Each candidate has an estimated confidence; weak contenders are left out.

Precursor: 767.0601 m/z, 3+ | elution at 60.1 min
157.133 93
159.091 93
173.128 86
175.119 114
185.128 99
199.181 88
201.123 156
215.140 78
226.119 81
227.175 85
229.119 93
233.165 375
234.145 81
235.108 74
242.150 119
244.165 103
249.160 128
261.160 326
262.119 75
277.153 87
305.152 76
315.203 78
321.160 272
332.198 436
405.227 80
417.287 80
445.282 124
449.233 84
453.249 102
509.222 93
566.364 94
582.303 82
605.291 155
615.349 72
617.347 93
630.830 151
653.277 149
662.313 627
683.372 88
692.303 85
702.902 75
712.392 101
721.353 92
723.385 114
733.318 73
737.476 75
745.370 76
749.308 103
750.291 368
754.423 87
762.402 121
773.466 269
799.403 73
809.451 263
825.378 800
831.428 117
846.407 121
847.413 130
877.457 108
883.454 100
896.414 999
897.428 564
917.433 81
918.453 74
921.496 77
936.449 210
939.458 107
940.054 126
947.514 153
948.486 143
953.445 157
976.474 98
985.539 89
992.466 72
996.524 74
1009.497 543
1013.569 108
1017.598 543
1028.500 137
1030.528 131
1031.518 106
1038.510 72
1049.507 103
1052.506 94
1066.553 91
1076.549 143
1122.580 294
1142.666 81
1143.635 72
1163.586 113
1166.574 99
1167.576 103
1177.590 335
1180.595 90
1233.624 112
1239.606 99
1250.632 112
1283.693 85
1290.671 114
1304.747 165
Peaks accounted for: 234.145 -> y(2) +SK, 605.291 -> y(5) +NQE, 662.313 -> y(6) +G, 825.378 -> y(7) +Y, 896.414 -> y(8) +A, 1009.497 -> y(9) +L, 1122.580 -> y(10) +L, 1250.632 -> y(11) +Q, 1076.549 -> y(19)^2+, 261.160 -> b(2) +FL, 332.198 -> b(3) +A, 445.282 -> b(4) +I, 762.402 -> b(7) +TTD, 936.449 -> b(8) +C(pam), 1177.590 -> b(10) +LQ, 1290.671 -> b(11) +L, 992.466 -> y(9)-17, 1233.624 -> y(11)-17, 918.453 -> b(8)-18, 1031.518 -> b(9)-18, 233.165 -> a(2), 417.287 -> a(4)
Candidate: FLAITTDC(pam)LQLLAYGNQESK
Probability correct: 45%
Alternatives: FLAITTDC(pam)LQILAYGNQESK (45%)

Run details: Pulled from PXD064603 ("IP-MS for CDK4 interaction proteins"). Source organism: Homo sapiens. Sample details: strain: HEK-293T; material: cells; genotype: Flag-CDK4 overexpression; treatment: anti-Flag immunoprecipitation; time: 48 h after transfection; extract: Flag M2-agarose pull-down, SDS-PAGE. Digestion: trypsin. Fragmentation: HCD; instrument: Orbitrap Fusion Lumos.